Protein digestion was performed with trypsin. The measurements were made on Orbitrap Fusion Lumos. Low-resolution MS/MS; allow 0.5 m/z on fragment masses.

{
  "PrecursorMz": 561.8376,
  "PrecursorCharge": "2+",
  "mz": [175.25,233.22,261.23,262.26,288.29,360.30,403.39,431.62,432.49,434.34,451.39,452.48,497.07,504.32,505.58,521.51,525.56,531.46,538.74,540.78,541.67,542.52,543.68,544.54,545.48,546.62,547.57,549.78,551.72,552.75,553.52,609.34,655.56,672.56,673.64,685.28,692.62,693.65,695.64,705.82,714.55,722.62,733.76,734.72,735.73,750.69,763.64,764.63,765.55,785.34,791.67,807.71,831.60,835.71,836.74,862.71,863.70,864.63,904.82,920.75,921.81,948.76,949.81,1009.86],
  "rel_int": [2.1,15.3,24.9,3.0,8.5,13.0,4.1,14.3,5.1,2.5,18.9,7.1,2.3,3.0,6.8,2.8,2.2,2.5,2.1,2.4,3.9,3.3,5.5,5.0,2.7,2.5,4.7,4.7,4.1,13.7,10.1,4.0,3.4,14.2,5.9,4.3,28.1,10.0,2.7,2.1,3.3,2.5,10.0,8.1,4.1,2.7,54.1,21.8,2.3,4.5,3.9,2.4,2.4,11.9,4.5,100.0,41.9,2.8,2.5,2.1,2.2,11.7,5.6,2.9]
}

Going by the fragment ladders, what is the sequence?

Precursor m/z 561.8376 at 2+ works out to 1121.661 Da neutral mass.

y ions, from the C-terminus, starting at water plus a proton (19.018):
y1 175.25: +156.23 = R
y2 288.29: +113.04 = L/I
y3 451.39: +163.10 = Y
y5 692.62: +241.23 = possibly K/Q + L/I
y6 763.64: +71.02 = A
y7 862.71: +99.07 = V
y8 1009.86: +147.15 = F
Spacing between the final y ion and MH+: 112.81 = L/I

b ions, from the N-terminus, starting at a proton (1.007):
b2 261.23: +260.22 = possibly E + M, or F + L/I, or L/I + M(+15.99), or P + Y
b3 360.30: +99.07 = V
b4 431.62: +71.32 = A
b6 672.56: +240.94 = possibly K/Q + L/I
b7 835.71: +163.15 = Y
b8 948.76: +113.05 = L/I
Taking water and the last b ion from MH+ leaves 155.90 = R

Partial sequence: LFVA<gap 240.94>YLR. Any L could be I.

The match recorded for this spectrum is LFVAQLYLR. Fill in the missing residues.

QL accounts for the 240.94 gap (calc. 241.143).
Peptide mass: 1121.660 Da (calculated).

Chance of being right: 0.99
Assignments:
862.71  y7
763.64  y6
863.70  y7 iso1
692.62  y5
261.23  b2
764.63  y6 iso1
451.39  y3
233.22  a2
431.62  b4
672.56  b6
360.30  b3
835.71  b7
948.76  b8
693.65  y5 iso1
288.29  y2
452.48  y3 iso1
673.64  b6 iso1
949.81  b8 iso1
432.49  b4 iso1
547.57  y4-NH3
836.74  b7 iso1
655.56  b6-NH3
1009.86  y8
434.34  y3-NH3
920.75  a8
175.25  y1